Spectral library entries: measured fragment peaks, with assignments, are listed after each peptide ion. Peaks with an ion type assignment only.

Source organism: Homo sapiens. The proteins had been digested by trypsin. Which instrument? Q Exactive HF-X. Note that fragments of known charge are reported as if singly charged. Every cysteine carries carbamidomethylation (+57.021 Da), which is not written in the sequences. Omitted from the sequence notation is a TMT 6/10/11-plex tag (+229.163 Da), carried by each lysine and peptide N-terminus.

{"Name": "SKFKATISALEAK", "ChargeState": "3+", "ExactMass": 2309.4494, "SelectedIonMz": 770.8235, "mz": [102.055, 120.081, 230.171, 317.203, 376.277, 447.314, 576.357, 674.464, 689.442, 847.512, 1061.645, 1132.681, 1150.796, 1178.790, 1221.833, 1249.828, 1322.881, 1332.867, 1350.876, 1435.968, 1463.963, 1532.983, 1550.993, 1594.036, 1604.019, 1622.031, 1735.118, 1836.167, 1864.159, 1935.196, 2310.466], "intensity": [3, 7, 62, 1, 15, 11, 5, 2, 4, 8, 3, 2, 2, 6, 4, 5, 4, 1, 10, 5, 6, 1, 9, 3, 2, 7, 5, 1, 9, 3, 100], "label": ["immonium E", "immonium F", "whole tag", "b1+", "y1+", "y2+", "y3+", "b2+", "y4+", "y6+", "y8+", "y9+", "a4+", "b4+", "a5+", "b5+", "a6+", "b6-H2O+", "b6+", "a7+", "b7+", "b8-H2O+", "b8+", "a9+", "b9-H2O+", "b9+", "b10+", "a11+", "b11+", "b12+", "p+"]}
Probability correct: 99%

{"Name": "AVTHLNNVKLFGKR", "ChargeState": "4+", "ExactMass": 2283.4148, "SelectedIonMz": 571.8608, "mz": [110.072, 112.087, 120.081, 158.093, 175.120, 230.171, 273.213, 301.208, 372.282, 400.277, 473.331, 483.315, 501.325, 610.389, 620.374, 638.384, 865.512, 979.552, 1305.882, 1516.940, 1533.968, 1647.054, 1784.111, 1885.158, 1984.226, 2284.433], "intensity": [45, 7, 15, 6, 29, 88, 6, 12, 4, 13, 6, 5, 29, 18, 6, 26, 4, 6, 5, 8, 20, 20, 5, 6, 4, 100], "label": ["immonium H", "immonium R-NH3", "immonium F", "y1-NH3+", "y1+", "whole tag", "a1+", "b1+", "a2+", "b2+", "a3+", "b3-H2O+", "b3+", "a4+", "b4-H2O+", "b4+", "b6+", "b7+", "y7+", "y9-NH3+", "y9+", "y10+", "y11+", "y12+", "y13+", "p+"]}
Probability correct: 99%

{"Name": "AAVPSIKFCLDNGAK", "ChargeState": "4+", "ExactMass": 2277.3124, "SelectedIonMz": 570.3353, "mz": [120.081, 133.043, 157.098, 167.082, 183.113, 185.093, 201.124, 229.119, 230.078, 230.171, 246.128, 273.213, 274.122, 287.100, 301.208, 308.107, 343.162, 344.250, 359.250, 372.245, 376.277, 443.319, 447.314, 471.314, 471.347, 504.336, 558.382, 568.367, 601.352, 618.379, 636.910, 655.399, 655.436, 716.379, 733.406, 829.461, 846.493, 847.490, 1097.748, 1107.732, 1125.743, 1404.847, 1432.843], "intensity": [51, 9, 3, 4, 2, 6, 3, 2, 3, 100, 4, 5, 3, 2, 14, 4, 2, 8, 2, 57, 66, 13, 13, 78, 3, 36, 7, 4, 5, 9, 8, 16, 22, 8, 13, 3, 2, 2, 13, 9, 62, 13, 11], "label": ["immonium F", "immonium C(cam)", "int. PS-CO", "int. PS-H2O", "int. SI-H2O", "int. PS", "int. SI", "int. LD", "int. DN", "whole tag", "int. CL-CO", "a1+", "int. CL", "int. DNG", "b1+", "int. FC", "int. LDN", "a2+", "y1-NH3+", "b2+", "y1+", "a3+", "y2+", "b3+", "int. IK", "y3+", "int. SIK", "b4+", "y4-NH3+", "y4+", "b8++", "b5+", "int. PSIK", "y5-NH3+", "y5+", "y6-NH3+", "y6+", "y6+ 13C", "a7+", "b7-H2O+", "b7+", "a9+", "b9+"]}
Probability correct: 99%